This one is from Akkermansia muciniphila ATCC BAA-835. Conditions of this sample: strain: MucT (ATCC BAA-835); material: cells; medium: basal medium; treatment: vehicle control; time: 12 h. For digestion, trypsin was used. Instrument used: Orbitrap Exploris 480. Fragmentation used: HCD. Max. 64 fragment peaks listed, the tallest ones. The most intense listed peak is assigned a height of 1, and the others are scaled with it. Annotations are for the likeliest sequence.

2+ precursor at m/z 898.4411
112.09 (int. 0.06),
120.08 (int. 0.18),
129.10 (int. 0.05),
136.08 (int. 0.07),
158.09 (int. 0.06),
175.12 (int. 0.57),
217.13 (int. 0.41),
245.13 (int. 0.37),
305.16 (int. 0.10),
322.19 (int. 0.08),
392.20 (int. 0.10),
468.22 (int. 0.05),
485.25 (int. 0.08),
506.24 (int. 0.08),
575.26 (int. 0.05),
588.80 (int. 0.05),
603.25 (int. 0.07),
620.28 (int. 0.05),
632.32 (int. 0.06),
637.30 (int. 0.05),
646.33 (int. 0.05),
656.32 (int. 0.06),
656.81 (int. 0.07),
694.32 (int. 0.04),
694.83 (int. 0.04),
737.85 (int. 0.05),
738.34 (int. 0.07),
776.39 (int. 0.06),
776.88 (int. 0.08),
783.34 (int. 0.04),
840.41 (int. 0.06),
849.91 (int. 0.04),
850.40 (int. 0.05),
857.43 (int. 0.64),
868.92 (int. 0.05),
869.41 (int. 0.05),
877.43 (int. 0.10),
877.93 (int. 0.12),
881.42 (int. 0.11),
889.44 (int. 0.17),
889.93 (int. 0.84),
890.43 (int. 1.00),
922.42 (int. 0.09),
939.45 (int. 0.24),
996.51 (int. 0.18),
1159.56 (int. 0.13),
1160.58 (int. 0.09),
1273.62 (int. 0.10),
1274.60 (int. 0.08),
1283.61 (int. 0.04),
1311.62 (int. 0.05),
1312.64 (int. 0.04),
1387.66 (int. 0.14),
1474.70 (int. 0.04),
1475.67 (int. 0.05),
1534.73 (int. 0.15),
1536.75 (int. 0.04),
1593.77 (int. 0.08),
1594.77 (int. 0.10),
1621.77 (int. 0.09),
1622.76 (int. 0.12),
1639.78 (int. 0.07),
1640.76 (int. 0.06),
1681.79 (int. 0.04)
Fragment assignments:
175.12 → y(1) +R
322.19 → y(2) +F
485.25 → y(3) +Y
632.32 → y(4) +F
857.43 → y(6) +PQ
588.80 → y(8)^2+ +YR
776.39 → y(11)^2+ +FNN
849.91 → y(12)^2+ +F
245.13 → b(2) +PF
392.20 → b(3) +F
506.24 → b(4) +N
620.28 → b(5) +N
783.34 → b(6) +Y
939.45 → b(7) +R
1311.62 → b(10) +PQF
656.32 → b(10)^2+
1474.70 → b(11) +Y
737.85 → b(11)^2+
1621.77 → b(12) +F
158.09 → y(1)-17
305.16 → y(2)-17
468.22 → y(3)-17
840.41 → y(6)-17
996.51 → y(7)-17
1159.56 → y(8)-17
1273.62 → y(9)-17
637.30 → y(9)-17^2+
1387.66 → y(10)-17
694.32 → y(10)-17^2+
1534.73 → y(11)-17
1681.79 → y(12)-17
603.25 → b(5)-17
922.42 → b(7)-17
217.13 → a(2)
1593.77 → a(12)
889.44 → precursor-18^2+
889.93 → precursor-17^2+
112.09 → immonium R-17
120.08 → immonium F
136.08 → immonium Y
656.81 → b(10)^2+ M+1
738.34 → b(11)^2+ M+1
776.88 → y(11)^2+ M+1
890.43 → precursor-17^2+ M+1
1594.77 → a(12) M+1
Putative IDs:
#1 PFFNNYRPQFYFR (confidence 99%)
Elemental formula: C89H114N22O19 | Calculated monoisotopic mass: 1794.8631 Da | Error: +2.6 ppm | Intensity explained: 85% | Cleavages seen: 11 of 12 | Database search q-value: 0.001 | Protein match: Elongation factor Tu (tuf, B2UQY9) | Position in protein: 322-334 | Taxon: Akkermansia muciniphila | Specificity: one end was not made by the enzyme